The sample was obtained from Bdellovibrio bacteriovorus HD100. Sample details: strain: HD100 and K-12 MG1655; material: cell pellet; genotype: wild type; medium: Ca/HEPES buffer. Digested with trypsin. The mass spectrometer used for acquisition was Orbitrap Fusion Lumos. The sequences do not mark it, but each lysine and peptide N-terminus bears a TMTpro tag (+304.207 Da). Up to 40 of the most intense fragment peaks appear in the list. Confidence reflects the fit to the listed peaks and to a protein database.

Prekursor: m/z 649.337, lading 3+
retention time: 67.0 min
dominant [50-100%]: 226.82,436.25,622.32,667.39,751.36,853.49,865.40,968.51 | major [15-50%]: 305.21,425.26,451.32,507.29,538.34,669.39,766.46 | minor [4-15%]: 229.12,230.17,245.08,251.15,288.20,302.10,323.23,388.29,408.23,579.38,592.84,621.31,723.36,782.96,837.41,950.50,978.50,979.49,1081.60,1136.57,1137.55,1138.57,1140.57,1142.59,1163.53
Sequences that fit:
  MADENLDSVEIHLR (99%)
Mods: only the fixed ones
Elemental formula: C76[13C]7H137N21[15N]2O28S
Monoisotopic mass: 1944.9900 Da
Bonds covered: 12 of 13
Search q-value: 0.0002
Source protein: HAMP domain-containing protein (Bd2998, Q6MIZ6)
Residues: 111-124
Organism: Bdellovibrio bacteriovorus
Residues whose order the peaks leave open: L13-R14
Explained peaks:
288.20	y2+
425.26	y3+
538.34	y4+
667.39	y5+
766.46	y6+
853.49	y7+
968.51	y8+
1081.60	y9+
436.25	b1+
507.29	b2+
622.32	b3+
751.36	b4+
865.40	b5+
408.23	y3-NH3+
950.50	y8-H2O+
723.36	a4+
837.41	a5+
229.12	int LD
245.08	int DE
251.15	int IH
305.21	tag ion